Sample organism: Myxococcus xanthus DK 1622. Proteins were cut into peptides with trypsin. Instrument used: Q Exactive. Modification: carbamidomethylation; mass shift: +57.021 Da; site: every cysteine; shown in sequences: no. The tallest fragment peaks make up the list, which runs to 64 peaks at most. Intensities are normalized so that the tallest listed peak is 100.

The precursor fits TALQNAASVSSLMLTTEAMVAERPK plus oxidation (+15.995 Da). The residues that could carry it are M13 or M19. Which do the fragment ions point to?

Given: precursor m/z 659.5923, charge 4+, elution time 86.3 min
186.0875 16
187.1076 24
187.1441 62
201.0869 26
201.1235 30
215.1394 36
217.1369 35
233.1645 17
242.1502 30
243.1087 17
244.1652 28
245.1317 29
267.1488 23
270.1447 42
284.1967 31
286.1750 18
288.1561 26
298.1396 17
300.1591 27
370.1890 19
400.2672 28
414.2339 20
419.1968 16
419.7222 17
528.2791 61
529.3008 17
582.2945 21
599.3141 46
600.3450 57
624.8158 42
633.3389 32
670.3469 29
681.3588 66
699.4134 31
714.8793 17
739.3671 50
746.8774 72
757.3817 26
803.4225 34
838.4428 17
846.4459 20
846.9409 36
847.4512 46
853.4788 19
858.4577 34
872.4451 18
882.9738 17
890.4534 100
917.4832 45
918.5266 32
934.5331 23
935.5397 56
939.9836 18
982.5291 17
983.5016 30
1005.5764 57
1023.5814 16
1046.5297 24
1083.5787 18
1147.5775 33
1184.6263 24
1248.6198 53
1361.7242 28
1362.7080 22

The signal assigned to y12++ at 681.3588, y8 at 917.4832 and y11 at 1248.6198 is compatible with M19 and not with M13. The answer is M19, corresponding to TALQNAASVSSLMLTTEAM(+15.99)VAERPK.

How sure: 99%
Ion assignments: 890.4534 is y16++, 746.8774 is y13++, 681.3588 is y12++, 187.1441 is int(LT-CO), 528.2791 is b5, 600.3450 is y5, 1248.6198 is y11, 739.3671 is b8-H2O, 599.3141 is b6, 917.4832 is y8, 624.8158 is y11++, 270.1447 is int(SSL-H2O), 215.1394 is int(LT), 846.9409 is y15++, 217.1369 is int(LM-CO), 803.4225 is y14++, 858.4577 is y16-CH4SO++, 1147.5775 is y10, 699.4134 is y6, 983.5016 is y18++, 201.1235 is int(SL), 242.1502 is int(LQ), 670.3469 is b7, 245.1317 is int(LM), 400.2672 is y3, 244.1652 is y2, 1361.7242 is y12, 201.0869 is int(EA), 757.3817 is b8, 288.1561 is int(SSL), 187.1076 is int(SV), 1046.5297 is y9, 1184.6263 is y11-CH4SO, 582.2945 is b6-NH3, 414.2339 is b4, 846.4459 is y7, 1083.5787 is y10-CH4SO, 286.1750 is b3, 939.9836 is y17++, 838.4428 is b9-H2O, 982.5291 is y9-CH4SO, 714.8793 is y13-CH4SO++, 243.1087 is int(QN), 529.3008 is y4, 419.1968 is int(SSLM), 186.0875 is int(NA)